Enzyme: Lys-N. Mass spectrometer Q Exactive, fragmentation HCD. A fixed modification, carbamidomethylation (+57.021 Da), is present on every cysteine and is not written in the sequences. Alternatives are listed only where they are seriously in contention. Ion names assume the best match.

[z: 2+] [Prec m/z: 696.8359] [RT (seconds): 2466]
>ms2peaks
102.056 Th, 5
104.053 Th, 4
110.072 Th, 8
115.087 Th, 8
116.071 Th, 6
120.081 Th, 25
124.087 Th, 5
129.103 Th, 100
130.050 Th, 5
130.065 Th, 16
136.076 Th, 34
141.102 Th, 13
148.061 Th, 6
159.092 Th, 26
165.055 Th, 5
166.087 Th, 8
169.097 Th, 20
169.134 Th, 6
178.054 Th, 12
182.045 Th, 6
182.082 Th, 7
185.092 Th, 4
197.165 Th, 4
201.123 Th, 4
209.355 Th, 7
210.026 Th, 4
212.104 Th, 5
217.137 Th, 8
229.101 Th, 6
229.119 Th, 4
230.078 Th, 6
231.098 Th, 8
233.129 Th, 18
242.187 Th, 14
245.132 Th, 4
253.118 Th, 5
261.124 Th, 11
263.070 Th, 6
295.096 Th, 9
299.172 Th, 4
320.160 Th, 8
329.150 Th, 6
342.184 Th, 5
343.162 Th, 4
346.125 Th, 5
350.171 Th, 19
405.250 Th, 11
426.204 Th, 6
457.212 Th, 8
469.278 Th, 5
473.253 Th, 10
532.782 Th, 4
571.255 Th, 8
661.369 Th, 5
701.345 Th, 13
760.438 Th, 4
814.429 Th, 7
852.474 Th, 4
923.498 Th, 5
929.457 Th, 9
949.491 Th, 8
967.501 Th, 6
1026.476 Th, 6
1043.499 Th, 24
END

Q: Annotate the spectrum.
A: immonium Y = 136.076; immonium W = 159.092; b9 = 1043.499; y3 = 350.171; b6 = 701.345; b4 = 473.253; b8 = 929.457; internal PMID = 457.212; internal PMIDN = 571.255; b7 = 814.429; y1 = 182.082; b9-NH3 = 1026.476; y2 = 253.118; internal PMI = 342.184; immonium M = 104.053; internal IDN = 343.162

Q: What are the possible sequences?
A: KWSAPMIDNPAY, probability 0.99

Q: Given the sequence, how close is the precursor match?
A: A theoretical m/z of 696.8345 puts the error at +2.1 ppm.

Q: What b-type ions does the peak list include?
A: b4, b6, b7, b8 and b9.

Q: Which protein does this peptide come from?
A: Calnexin (BOX15_Mlig033895g1, A0A267H5K1), residues 389 to 400; number of other genes with the same peptide: 3.